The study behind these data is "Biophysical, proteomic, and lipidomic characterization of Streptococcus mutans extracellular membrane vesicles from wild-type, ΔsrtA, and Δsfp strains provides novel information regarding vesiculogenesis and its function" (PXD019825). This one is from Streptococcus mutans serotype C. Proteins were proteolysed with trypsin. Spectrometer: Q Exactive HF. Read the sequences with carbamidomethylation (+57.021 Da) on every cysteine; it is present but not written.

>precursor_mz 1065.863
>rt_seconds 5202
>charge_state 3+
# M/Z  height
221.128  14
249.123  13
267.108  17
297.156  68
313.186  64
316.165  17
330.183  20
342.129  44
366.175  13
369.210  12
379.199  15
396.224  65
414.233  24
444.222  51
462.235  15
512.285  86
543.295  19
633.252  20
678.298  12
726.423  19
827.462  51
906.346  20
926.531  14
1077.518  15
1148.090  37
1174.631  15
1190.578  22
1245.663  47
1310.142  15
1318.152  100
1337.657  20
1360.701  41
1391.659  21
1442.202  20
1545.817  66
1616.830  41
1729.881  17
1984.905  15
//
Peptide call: VNVTFPEDYQSADLAGKDATFVTTIHEVK
Probability correct: 90%
Mods: none
Formula: C143H219N35O48
Protein match: Trigger factor (tig, Q8CWZ6)
Location: 215-243
Species: Streptococcus mutans
Precursor neutral mass: 3194.567 Da
Order taken from the database: V1-V3, P6-A15, G16-K17, T20-F21, T24-I25, H26-K29
Annotated peaks:
int. TF-CO	221.128
int. TF	249.123
int. HE	267.108
b3	313.186
int. PED	342.129
int. HEV	366.175
b4-H2O	396.224
b4	414.233
int. NVTF	462.235
y4	512.285
b5-H2O	543.295
int. PEDYQ	633.252
y6	726.423
y7	827.462
y8	926.531
y10	1174.631
y11	1245.663
y24 2+	1318.152
y12	1360.701
y25 2+	1391.659
y26 2+	1442.202
y14	1545.817